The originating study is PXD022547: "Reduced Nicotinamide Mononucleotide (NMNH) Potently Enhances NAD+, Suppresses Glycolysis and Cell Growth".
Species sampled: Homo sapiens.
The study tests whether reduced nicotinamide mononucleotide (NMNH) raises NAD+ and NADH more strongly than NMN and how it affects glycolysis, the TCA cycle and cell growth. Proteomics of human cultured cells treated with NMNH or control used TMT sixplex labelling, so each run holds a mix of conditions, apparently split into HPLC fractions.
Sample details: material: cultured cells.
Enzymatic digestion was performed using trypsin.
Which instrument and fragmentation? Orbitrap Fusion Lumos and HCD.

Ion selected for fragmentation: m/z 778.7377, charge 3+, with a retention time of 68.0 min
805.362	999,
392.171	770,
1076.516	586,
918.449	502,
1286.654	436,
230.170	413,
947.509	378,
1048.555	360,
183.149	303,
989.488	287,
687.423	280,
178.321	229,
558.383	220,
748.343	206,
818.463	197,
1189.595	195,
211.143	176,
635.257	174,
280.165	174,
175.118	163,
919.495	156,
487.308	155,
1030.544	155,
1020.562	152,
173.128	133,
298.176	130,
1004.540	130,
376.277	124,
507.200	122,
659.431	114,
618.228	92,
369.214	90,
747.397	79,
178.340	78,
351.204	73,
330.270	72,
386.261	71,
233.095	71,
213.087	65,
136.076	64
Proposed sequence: SLK[TMT6plex]EMETPLSALGIQDGC[Carbamidomethyl]R, firm, 99%
Calculated mass: 2333.1922 Da | Error: -0.4 ppm | Bonds covered: 15 of 18 | Organism: Homo sapiens | Order not shown by the fragments: S1-K3, G17-C18
Labelled peaks:
805.362	999 (y(7)),
392.171	770 (y(3)),
1076.516	586 (y(10)),
918.449	502 (y(8)),
1286.654	436 (y(12)),
230.170	413 (cleaved tag),
947.509	378 (b(6)),
1048.555	360 (b(7)),
183.149	303 (int PL-CO),
989.488	287 (y(9)),
687.423	280 (b(4)),
178.321	229 (none),
558.383	220 (b(3)),
748.343	206 (y(6)),
818.463	197 (b(5)),
1189.595	195 (y(11)),
211.143	176 (int PL),
635.257	174 (y(5)),
280.165	174 (int PLS-H2O),
175.118	163 (y(1)),
919.495	156 (none),
487.308	155 (int K[TMT6plex]E),
1030.544	155 (b(7)-H2O),
1020.562	152 (a(7)),
173.128	133 (a(2)),
298.176	130 (int PLS),
1004.540	130 (none),
376.277	124 (none),
507.200	122 (y(4)),
659.431	114 (a(4)),
618.228	92 (y(5)-NH3),
369.214	90 (int PLSA),
747.397	79 (none),
178.340	78 (none),
351.204	73 (none),
330.270	72 (none),
386.261	71 (none),
233.095	71 (none),
213.087	65 (none),
136.076	64 (none)